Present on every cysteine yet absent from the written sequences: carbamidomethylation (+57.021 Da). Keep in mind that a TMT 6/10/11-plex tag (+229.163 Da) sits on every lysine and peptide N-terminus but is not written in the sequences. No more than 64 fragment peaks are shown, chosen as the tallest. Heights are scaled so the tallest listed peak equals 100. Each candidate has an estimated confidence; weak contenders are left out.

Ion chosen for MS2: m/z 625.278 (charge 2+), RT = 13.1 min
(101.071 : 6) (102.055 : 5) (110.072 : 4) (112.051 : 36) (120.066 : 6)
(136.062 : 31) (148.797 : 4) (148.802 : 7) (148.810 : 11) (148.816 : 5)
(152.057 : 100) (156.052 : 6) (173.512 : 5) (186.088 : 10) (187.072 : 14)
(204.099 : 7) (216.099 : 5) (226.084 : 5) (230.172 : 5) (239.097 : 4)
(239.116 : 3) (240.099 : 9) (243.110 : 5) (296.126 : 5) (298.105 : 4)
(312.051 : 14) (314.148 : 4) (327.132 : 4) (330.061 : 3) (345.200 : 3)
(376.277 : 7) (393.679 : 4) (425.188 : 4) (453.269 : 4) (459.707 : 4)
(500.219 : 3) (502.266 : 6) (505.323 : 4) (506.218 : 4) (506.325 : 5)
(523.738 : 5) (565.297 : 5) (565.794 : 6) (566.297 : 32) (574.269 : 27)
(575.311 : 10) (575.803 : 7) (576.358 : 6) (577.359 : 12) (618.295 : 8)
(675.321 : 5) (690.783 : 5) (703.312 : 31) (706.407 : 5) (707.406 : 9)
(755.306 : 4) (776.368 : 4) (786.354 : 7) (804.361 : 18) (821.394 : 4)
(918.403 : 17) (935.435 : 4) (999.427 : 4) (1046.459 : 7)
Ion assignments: y2+ at 204.099, b1+ at 345.200, b3+ at 574.269, b4+ at 703.312, b5+ at 804.361, b6+ at 918.403, b7+ at 1046.459, y2-H2O+ at 186.088, y2-NH3+ at 187.072, y3-H2O+ at 314.148, b5-H2O+ at 786.354, a4+ at 675.321, a5+ at 776.368, Imm-Q at 101.071, Imm-E at 102.055, tag ion at 230.172
Match: DNDETNQQG
Probability: 0.99
Could also be: none
Mods: only the fixed ones
Molecular formula: C45[13C]4H77N14[15N]O23
Theoretical neutral mass: 1248.5421 Da
Share of listed intensity explained: 28%
Backbone bonds with an ion: 6 of 8
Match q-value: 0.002
Protein: Ubiquitin carboxyl-terminal hydrolase 39 (USP39, Q53GS9)
Protein's organism: Homo sapiens
Termini: one end was not made by the enzyme
Residues whose order the peaks leave open: N2-D3, Q8-G9

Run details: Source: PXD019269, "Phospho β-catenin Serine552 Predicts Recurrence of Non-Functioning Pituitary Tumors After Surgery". Species of origin: Homo sapiens. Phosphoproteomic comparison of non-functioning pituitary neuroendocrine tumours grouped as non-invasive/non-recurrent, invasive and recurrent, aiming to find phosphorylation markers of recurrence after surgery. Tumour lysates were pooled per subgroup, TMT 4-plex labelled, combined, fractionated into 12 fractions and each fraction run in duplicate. Sample conditions: material: pituitary tumour tissue; clinical group: non-functioning pituitary tumour; extract: TiO2 phosphopeptide enrichment; tmt channels: non-invasive/non-recurrent (126), invasive (127, 129), recurrent (130); fraction: bRPLC fraction 5. The protein sample was treated with trypsin for digestion. Instrument used: LTQ Orbitrap. Fragmentation used: HCD.